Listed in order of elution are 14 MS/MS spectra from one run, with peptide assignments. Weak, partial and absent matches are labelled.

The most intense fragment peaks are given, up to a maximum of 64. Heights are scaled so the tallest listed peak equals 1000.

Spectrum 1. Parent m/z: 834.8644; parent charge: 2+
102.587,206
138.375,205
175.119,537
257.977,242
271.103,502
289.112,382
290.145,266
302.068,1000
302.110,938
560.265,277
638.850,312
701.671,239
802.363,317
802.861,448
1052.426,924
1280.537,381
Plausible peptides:
1. SGGSVDLEDDM[+15.9949]AGKDR via the M+1 peak, probable, 90%
Formula: C64H106N20O30S
Calculated monoisotopic mass: 1666.7104 Da
Explained intensity: 52%
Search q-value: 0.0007
Fragment matches:
y1 175.119
b4-H2O 271.103
b4 289.112
y2 290.145
p-CH4SO++ 802.363
p-CH4SO++ isotope 802.861
y9 1052.426
y11 1280.537

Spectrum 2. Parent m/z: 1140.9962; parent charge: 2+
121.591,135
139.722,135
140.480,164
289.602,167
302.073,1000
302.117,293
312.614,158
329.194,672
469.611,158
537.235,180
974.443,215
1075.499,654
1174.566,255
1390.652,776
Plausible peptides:
1. GNSDSGEGSVSEVTDTSDNIGPR via the M+1 peak, uncertain, 60%
Fragment matches:
y3 329.194
y9 974.443
y10 1075.499
y11 1174.566
y13 1390.652

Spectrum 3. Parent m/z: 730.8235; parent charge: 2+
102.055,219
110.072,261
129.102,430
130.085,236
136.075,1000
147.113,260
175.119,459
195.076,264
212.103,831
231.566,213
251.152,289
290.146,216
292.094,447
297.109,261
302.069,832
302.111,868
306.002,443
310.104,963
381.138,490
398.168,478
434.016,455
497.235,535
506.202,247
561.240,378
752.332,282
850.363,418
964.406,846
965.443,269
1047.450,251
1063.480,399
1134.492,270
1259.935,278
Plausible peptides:
1. NPDAVNVDGW[+31.9898]ADR, favoured, 80%
Fragment matches:
y1 175.119
b2-NH3 195.076
b2 212.103
y2 290.146
b3-NH3 310.104
b4-NH3 381.138
b4 398.168
b5 497.235
y4-H2O 561.240
y7 850.363
y8 964.406
y9 1063.480

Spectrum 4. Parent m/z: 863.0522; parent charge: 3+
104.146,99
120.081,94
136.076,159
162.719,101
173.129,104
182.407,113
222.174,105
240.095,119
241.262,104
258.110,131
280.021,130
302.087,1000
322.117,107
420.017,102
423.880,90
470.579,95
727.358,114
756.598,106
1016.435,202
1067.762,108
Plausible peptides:
1. EQLPDDM[+15.9949]PATNGSVVSDSYNFQR via the M+1 peak, uncertain, 50%
2. EQLPDDM[+15.9949]PATN[+0.9840]GSVVSDSYNFQR, outside chance, 5%
The extra dalton could be deamidation or an isotope peak.
Fragment matches (best match):
Imm-F 120.081
Imm-Y 136.076
b2-H2O 240.095
b2 258.110
y5 727.358
y8 1016.435

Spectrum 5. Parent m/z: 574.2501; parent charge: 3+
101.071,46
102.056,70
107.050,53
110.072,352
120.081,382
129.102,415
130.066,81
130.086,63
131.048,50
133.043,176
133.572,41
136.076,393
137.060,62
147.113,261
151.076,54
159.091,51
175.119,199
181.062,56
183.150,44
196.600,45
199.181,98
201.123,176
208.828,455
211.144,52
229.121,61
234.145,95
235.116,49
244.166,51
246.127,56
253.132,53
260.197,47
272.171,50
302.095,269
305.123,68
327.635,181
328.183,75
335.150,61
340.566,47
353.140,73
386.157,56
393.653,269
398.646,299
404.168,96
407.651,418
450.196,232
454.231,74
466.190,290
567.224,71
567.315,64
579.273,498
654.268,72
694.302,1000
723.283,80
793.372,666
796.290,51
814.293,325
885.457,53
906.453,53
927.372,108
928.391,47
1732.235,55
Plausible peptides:
1. HEHYSC[+57.0215]IVDLMC[+57.0215]R via the M+1 peak, secure, 99%
Formula: C71H110N22O22S3
Calculated monoisotopic mass: 1718.7327 Da
Explained intensity: 55%
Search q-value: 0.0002
Fragment matches:
Imm-E 102.056
Imm-H 110.072
Imm-C(cam) 133.043
Imm-Y 136.076
y1 175.119
b5++ 327.635
y2 335.150
b3-H2O 386.157
b6-H2O++ 398.646
b3 404.168
b6++ 407.651
y3 466.190
y4 579.273
b5 654.268
y5 694.302
y6 793.372
b6-H2O 796.290
b6 814.293
y7 906.453
b7 927.372

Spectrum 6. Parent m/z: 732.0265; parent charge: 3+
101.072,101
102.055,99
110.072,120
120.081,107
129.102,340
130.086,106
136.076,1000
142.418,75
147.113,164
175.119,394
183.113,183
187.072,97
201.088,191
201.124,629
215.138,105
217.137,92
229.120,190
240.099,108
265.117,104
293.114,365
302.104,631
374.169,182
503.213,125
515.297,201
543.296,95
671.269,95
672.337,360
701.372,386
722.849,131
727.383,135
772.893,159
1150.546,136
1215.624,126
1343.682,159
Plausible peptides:
1. EVYEQSIGAASQLDWPKDR via the M+2 peak, probable, 90%
Formula: C96H146N26O33
Calculated monoisotopic mass: 2191.0546 Da
Explained intensity: 59%
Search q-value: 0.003
Fragment matches:
Imm-Q 101.072
a1 102.055
Imm-Y 136.076
y1 175.119
a2 201.124
b2 229.120
int(YE-CO) 265.117
int(YE) 293.114
b3-H2O 374.169
b4-H2O 503.213
y4 515.297
y12++ 672.337
y5 701.372
y10 1215.624
y12 1343.682

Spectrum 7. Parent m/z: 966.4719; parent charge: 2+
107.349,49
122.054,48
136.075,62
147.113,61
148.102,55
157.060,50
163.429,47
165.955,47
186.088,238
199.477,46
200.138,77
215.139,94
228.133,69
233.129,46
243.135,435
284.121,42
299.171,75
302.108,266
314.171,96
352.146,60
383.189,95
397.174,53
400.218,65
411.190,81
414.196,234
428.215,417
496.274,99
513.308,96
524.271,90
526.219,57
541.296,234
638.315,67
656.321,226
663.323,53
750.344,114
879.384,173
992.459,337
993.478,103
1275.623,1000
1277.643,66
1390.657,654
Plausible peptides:
1. LEANIDPSVLESC[+57.0215]GEGIK via the M+1 peak, secure, 99%
Formula: C81H135N21O31S
Calculated monoisotopic mass: 1929.9354 Da
Explained intensity: 78%
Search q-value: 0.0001
Fragment matches:
y1 147.113
int(AN) 186.088
int(NI-CO) 200.138
a2 215.139
int(NI) 228.133
b2 243.135
int(ANI) 299.171
b3 314.171
a4 400.218
b4-NH3 411.190
int(ANID) 414.196
b4 428.215
b5-NH3 524.271
b5 541.296
y12++ 638.315
b6 656.321
y6 663.323
y7 750.344
y8 879.384
y9 992.459
y12 1275.623
y13 1390.657

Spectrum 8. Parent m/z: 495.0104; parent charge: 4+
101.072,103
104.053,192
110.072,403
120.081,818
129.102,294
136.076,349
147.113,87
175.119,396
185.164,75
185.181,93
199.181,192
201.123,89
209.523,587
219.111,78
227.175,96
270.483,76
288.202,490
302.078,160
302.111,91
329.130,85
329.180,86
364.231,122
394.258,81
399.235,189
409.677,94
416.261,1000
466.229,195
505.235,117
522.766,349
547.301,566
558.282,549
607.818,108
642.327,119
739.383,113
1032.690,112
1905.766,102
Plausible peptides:
1. LIHWDEHLAVSQMQLR via the M+1 peak, secure, 99%
Formula: C88H138N26O24S
Calculated monoisotopic mass: 1975.0098 Da
Explained intensity: 60%
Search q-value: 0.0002
Fragment matches:
Imm-Q 101.072
Imm-M 104.053
Imm-H 110.072
y1 175.119
a2 199.181
b2 227.175
y2 288.202
int(WD) 302.111
b3 364.231
y3-NH3 399.235
y3 416.261
b7++ 466.229
b8++ 522.766
y4 547.301
b9++ 558.282
b10++ 607.818
b11-H2O++ 642.327

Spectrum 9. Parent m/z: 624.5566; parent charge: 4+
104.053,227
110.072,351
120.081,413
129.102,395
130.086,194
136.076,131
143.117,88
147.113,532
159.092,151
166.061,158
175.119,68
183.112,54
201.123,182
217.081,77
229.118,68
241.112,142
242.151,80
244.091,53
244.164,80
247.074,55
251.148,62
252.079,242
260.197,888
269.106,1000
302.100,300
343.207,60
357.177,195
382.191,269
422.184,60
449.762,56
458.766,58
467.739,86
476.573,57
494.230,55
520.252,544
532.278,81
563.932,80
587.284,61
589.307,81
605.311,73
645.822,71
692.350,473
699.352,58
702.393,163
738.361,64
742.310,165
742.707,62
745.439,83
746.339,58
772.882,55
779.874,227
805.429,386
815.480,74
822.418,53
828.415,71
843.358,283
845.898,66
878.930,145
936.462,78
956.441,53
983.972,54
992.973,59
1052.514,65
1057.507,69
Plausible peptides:
1. MHLQDLPDRLSHDMLSETDIK via the M+1 peak, secure, 99%
Formula: C105H172N30O36S2
Calculated monoisotopic mass: 2493.1992 Da
Explained intensity: 65%
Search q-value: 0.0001
Fragment matches:
Imm-M 104.053
Imm-H 110.072
y1-H2O 129.102
y1-NH3 130.086
y1 147.113
int(LS-H2O) 183.112
int(LS) 201.123
int(SE) 217.081
int(DL) 229.118
a2 241.112
int(LQ) 242.151
int(QD) 244.091
int(DM) 247.074
int(HL) 251.148
y2 260.197
b2 269.106
int(LQD) 357.177
b3 382.191
b13+++ 520.252
b14+++ 563.932
y5 605.311
y6 692.350
b6 738.361
y19+++ 742.707
b13++ 779.874
y7 805.429
y15++ 878.930
y8 936.462
y17-H2O++ 983.972

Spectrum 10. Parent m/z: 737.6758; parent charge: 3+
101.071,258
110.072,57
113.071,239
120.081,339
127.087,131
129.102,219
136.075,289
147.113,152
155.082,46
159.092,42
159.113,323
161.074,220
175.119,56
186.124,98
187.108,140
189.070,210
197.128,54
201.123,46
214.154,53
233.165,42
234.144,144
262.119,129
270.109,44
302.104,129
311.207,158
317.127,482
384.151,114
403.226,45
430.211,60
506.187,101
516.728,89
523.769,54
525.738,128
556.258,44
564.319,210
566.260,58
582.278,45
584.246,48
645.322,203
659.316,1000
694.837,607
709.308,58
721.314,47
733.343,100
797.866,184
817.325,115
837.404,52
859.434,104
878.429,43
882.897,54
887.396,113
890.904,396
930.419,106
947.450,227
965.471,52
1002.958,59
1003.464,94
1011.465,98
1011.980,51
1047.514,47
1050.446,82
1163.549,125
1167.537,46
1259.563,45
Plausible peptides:
1. GMQIWEEMEEC[+57.0215]RLNGISK via the M+1 peak, probable, 90%
Formula: C92H148N26O31S3
Calculated monoisotopic mass: 2208.9966 Da
Explained intensity: 32%
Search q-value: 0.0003
Fragment matches:
Imm-Q 101.071
y1-H2O 129.102
y1 147.113
Imm-W 159.092
a2 161.074
b2 189.070
y2 234.144
b3 317.127
b4 430.211
y12++ 733.343
y13++ 797.866
y14++ 890.904
y15++ 947.450
y16-NH3++ 1002.958
y16-NH3++ isotope 1003.464
y16++ 1011.465

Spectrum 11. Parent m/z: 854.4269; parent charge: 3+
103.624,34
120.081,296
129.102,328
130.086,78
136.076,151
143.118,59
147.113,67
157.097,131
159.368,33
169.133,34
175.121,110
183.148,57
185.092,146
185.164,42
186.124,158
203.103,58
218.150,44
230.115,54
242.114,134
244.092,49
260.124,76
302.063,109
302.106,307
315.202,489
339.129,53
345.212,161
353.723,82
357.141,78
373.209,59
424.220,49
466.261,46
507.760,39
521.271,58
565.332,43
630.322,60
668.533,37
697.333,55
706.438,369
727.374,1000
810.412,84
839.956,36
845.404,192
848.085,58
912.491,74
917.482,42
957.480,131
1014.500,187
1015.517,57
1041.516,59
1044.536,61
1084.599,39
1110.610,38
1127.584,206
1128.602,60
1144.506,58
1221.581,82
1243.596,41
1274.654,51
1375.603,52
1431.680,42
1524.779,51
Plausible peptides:
1. RFETYIFGLFNEEGKPGPTAER via the M+3 peak, probable, 95%
Formula: C117H172N30O35
Calculated monoisotopic mass: 2557.2601 Da
Explained intensity: 39%
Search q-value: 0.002
Fragment matches:
Imm-F 120.081
Imm-Y 136.076
y1 175.121
y4-NH3++ 230.115
int(YIF) 424.220
b8++ 507.760
y10++ 521.271
y6 630.322
b5 697.333
y7 727.374
b6 810.412
y9 912.491
b7 957.480
b8 1014.500
y10 1041.516
b9 1127.584
b10 1274.654
y13 1431.680

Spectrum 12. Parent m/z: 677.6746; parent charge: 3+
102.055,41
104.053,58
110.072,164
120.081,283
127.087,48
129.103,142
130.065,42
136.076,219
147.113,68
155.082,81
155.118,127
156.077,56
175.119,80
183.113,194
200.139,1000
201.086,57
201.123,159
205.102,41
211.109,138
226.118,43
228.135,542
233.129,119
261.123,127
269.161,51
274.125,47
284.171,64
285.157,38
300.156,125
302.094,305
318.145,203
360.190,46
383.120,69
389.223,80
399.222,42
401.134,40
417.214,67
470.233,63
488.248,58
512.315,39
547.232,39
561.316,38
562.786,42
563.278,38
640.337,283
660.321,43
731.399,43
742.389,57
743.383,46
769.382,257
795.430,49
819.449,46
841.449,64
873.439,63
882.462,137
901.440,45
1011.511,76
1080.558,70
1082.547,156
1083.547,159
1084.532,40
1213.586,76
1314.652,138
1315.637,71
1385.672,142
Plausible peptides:
1. NLGPYVATMAEIEGLDAHK via the M+2 peak, secure, 99%
Formula: C89H141N23O29S
Calculated monoisotopic mass: 2027.9986 Da
Explained intensity: 64%
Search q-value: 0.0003
Fragment matches:
Imm-E 102.055
Imm-M 104.053
Imm-H 110.072
int(GP-CO) 127.087
y1-H2O 129.103
Imm-Y 136.076
y1 147.113
int(GP) 155.082
a2 200.139
int(AE) 201.086
b2-NH3 211.109
b2 228.135
int(PY-CO) 233.129
int(PY) 261.123
y2 284.171
b3 285.157
int(IEG) 300.156
int(GPY) 318.145
int(PYV) 360.190
int(GPYV) 417.214
y4 470.233
y6 640.337
y7 769.382
y8 882.462
y17++ 901.440
y9 1011.511
y10 1082.547
y10 isotope 1083.547
y11 1213.586
y13 1385.672

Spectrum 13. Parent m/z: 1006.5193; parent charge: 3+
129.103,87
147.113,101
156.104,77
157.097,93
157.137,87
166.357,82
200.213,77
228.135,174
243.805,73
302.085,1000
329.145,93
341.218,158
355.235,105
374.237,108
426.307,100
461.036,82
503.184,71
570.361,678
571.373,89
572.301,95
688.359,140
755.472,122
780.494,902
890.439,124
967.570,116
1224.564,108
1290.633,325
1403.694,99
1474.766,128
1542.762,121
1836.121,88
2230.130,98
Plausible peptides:
1. LETDRFQLGTEIATNGDSTWPLPVNIK via the M+2 peak, uncertain, 45%
2. LETDRFQLGTEIATN[+0.9840]GDSTWPLPVNIK via the M+1 peak, uncertain, 45%
The extra dalton could be deamidation or an isotope peak.
Fragment matches (best match):
y1-H2O 129.103
y1 147.113
int(NI) 228.135
y3 374.237
y5 570.361
b10-H2O++ 572.301
y7 780.494
b7 890.439
b11 1290.633
b12 1403.694
b13 1474.766

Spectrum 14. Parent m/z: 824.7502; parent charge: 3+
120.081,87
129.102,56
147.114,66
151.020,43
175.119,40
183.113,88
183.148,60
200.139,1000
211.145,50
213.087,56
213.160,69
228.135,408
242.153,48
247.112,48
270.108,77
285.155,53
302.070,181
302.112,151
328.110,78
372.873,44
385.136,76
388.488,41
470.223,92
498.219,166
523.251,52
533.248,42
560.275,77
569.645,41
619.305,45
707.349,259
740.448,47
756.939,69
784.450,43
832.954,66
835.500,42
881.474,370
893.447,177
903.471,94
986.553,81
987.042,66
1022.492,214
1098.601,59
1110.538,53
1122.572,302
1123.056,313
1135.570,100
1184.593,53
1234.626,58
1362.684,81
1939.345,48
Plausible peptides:
1. NLGNSMLEHIQVIESVFQQER via the M+1 peak, secure, 98%
Formula: C106H171N31O35S
Calculated monoisotopic mass: 2470.2275 Da
Explained intensity: 50%
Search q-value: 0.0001
Fragment matches:
Imm-F 120.081
y1 175.119
a2 200.139
int(VI) 213.160
b2 228.135
b3 285.155
y4 560.275
b11++ 619.305
y5 707.349
y7 893.447
y8 1022.492
y19++ 1122.572
y9 1135.570
y10 1234.626
y11 1362.684

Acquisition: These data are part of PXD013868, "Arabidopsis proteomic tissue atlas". Taxonomy: Arabidopsis thaliana. Digestion enzyme: trypsin. MS instrument: Q Exactive HF | fragmentation: HCD.